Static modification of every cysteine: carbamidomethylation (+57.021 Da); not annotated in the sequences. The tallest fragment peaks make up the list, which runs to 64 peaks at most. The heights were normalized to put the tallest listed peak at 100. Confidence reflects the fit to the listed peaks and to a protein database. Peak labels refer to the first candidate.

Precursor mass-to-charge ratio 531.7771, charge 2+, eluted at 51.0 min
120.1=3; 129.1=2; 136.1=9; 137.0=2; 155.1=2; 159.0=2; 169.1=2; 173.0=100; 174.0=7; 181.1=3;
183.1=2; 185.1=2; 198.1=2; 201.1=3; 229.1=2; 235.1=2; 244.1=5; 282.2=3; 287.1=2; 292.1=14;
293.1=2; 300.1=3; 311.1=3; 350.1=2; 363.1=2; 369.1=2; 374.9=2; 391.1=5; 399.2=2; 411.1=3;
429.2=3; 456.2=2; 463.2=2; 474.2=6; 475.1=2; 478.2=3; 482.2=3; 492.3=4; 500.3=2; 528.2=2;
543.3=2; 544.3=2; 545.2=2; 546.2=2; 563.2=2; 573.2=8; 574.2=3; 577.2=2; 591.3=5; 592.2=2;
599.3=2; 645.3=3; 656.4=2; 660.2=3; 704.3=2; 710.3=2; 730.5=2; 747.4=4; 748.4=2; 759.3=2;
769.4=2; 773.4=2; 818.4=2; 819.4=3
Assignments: 173.0 y(2), 292.1 b(2), 573.2 b(5)-18, 474.2 b(4)-18, 244.1 y(3), 391.1 b(3), 591.3 b(5), 492.3 b(4), 819.4 b(7), 363.1 a(3), 563.2 a(5), 592.2 b(5) 13C, 704.3 b(6)
Best hit: YQVTVIDAPG
How sure: 99%
PTMs: none; Explained intensity: 55%; Bonds covered: 7 of 9; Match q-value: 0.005; From protein: Elongation factor 1-alpha (TEF1, P02994); Position in protein: 85-94; Taxon: Saccharomyces cerevisiae; Observed mass: 1061.540 Da; Termini: one end was not made by the enzyme; Residues the ladder does not order: Y1-Q2, P9-G10

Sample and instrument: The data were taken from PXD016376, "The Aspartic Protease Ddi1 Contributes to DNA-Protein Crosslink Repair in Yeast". The material is from Saccharomyces cerevisiae. Experimental condition: material: chromatin fraction. The digesting enzyme was trypsin. The spectra come from Orbitrap Fusion, and fragmentation was by HCD. Fragment m/z values are accurate only to about 0.5.